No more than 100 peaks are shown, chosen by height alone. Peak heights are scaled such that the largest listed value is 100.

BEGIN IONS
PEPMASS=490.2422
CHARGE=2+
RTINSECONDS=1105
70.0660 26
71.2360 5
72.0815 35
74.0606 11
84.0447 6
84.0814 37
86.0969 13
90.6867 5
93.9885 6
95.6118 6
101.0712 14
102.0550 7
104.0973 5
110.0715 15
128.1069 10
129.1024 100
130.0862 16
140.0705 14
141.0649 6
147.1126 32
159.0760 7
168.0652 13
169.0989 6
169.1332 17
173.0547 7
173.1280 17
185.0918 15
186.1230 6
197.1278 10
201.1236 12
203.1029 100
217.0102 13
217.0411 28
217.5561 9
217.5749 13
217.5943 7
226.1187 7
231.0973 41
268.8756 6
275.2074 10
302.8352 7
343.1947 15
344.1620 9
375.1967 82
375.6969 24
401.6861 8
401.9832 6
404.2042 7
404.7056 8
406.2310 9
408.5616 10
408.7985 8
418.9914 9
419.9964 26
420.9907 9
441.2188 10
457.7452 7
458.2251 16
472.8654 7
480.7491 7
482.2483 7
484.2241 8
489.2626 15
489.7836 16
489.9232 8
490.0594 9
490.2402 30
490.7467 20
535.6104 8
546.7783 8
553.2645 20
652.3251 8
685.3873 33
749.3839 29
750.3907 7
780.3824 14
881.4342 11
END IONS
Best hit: TEPVM(+15.99)GTTK (0.99)
Formula: C40H70N10O16S | Backbone bonds with an ion: 4 of 8 | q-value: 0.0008 | Source protein: E3 ubiquitin-protein ligase RBBP6 (Rbbp6, P97868) | Location: 92-100 | Observed mass: 978.470 Da | Order taken from the database: T1-E2, P3-V4, G6-T8
Peak assignments: 70.0660 imm(P), 72.0815 imm(V), 74.0606 a1, 84.0447 imm(E-H2O), 84.0814 imm(K-NH3), 102.0550 imm(E), 129.1024 y1-H2O, 130.0862 y1-NH3, 147.1126 y1, 203.1029 a2, 231.0973 b2, 343.1947 y7-CH4SO^2, 344.1620 PVM(+15.99) internal, 375.1967 y7^2, 375.6969 y7^2 13C, 406.2310 y4, 489.2626 y5-CH4SO, 490.2402 precursor^2, 490.7467 precursor^2 13C, 553.2645 y5, 685.3873 y7-CH4SO, 749.3839 y7, 750.3907 y7 13C

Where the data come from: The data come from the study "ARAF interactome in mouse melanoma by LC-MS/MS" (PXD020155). Sample: Mus musculus. Conditions of this sample: strain: NRAS-mutated mouse melanoma cells; material: cultured melanoma cells; medium: HAM F-12 with 10% fetal bovine serum; extract: anti-ARAF immunoprecipitation, on-bead tryptic digest. Cleaved with trypsin. Fragment spectra were generated by HCD and measured on Q Exactive HF-X.